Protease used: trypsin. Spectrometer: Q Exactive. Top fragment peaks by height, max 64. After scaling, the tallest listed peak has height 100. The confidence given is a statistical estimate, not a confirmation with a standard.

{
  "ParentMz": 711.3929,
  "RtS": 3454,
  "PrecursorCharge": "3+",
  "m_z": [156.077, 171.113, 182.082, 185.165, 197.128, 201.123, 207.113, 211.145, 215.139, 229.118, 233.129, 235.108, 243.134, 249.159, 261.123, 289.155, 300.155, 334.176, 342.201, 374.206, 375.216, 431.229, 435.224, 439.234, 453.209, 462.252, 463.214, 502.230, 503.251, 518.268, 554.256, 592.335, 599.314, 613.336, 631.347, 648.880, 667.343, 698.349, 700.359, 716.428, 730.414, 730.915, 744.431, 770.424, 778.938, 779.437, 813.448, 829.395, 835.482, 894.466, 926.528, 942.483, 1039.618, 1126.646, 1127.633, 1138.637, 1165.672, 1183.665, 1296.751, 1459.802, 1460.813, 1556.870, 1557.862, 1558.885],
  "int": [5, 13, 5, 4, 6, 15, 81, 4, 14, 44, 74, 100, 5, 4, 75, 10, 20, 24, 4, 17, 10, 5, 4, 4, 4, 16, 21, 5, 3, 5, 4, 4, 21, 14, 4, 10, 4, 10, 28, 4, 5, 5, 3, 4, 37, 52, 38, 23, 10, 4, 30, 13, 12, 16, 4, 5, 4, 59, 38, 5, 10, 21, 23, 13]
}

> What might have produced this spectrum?
YAVEIPYLGSLILTHSLDK
Confidence: confident, 99%
Runners-up: n/a

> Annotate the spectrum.
235.11 b2; 207.11 a2; 261.12 internal PY; 233.13 internal PY-28; 1183.67 y11; 779.44 y14(2+)+i; 229.12 internal VE; 813.45 y7; 1296.75 y12; 778.94 y14(2+); 926.53 y8; 700.36 y6; 334.18 b3; 1557.86 y14+i; 463.21 b4; 599.31 y5; 1556.87 y14; 300.16 y5(2+); 374.21 internal IPY; 462.25 y4; 1126.65 y10; 201.12 internal SL; 215.14 internal LT; 171.11 internal AV; 1039.62 y9; 648.88 y12(2+); 835.48 y15(2+); 197.13 internal LT-18; 730.92 y13(2+)+i; 1459.80 y13; 243.13 internal EI; 431.23 internal PYLG; 730.41 y13(2+); 1165.67 y11-18; 770.42 y14-17(2+); 211.15 internal IP; 342.20 internal VEI; 435.22 a4; 592.34 y11(2+); 631.35 internal PYLGSL; 453.21 internal HSLD; 503.25 internal EIPY

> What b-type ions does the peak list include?
b2, b3 and b4.